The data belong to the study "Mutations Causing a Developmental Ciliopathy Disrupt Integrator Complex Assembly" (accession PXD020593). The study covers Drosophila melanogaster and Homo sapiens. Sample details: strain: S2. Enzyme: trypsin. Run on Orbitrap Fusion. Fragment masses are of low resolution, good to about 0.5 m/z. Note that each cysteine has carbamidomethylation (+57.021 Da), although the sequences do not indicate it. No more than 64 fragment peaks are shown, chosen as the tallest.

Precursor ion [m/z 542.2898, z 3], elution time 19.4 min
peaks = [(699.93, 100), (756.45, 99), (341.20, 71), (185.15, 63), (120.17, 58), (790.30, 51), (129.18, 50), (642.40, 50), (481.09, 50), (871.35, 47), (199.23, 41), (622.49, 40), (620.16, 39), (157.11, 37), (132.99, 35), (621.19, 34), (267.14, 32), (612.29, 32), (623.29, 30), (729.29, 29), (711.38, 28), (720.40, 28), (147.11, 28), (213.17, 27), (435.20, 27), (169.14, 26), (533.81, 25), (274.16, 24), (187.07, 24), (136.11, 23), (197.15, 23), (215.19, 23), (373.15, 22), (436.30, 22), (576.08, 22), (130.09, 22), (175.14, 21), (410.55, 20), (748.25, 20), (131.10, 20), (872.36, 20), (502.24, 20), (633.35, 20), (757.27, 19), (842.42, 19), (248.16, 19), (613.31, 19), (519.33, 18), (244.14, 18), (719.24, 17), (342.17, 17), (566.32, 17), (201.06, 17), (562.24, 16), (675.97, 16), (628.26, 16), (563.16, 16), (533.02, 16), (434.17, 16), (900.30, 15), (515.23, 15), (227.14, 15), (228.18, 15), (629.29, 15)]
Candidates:
1. ILDEREIEEHLTK | 0.99
PTMs: none; Formula: C70H117N19O25; Calculated mass: 1623.8468 Da; Precursor mass error: +0.5 ppm; Cleavages seen: 4 of 12; Protein match: Proteasome subunit alpha type-6 (Prosalpha1, Q9XZJ4); Protein positions: 227-239; Protein's organism: Drosophila melanogaster; Residues whose order the peaks leave open: E4-L11
Fragment annotation: 129.18 (y1-H2O); 147.11 (y1); 199.23 (a2); 227.14 (b2); 248.16 (y2); 435.20 (y7++ or b7++); 642.40 (y10++); 699.93 (y11++)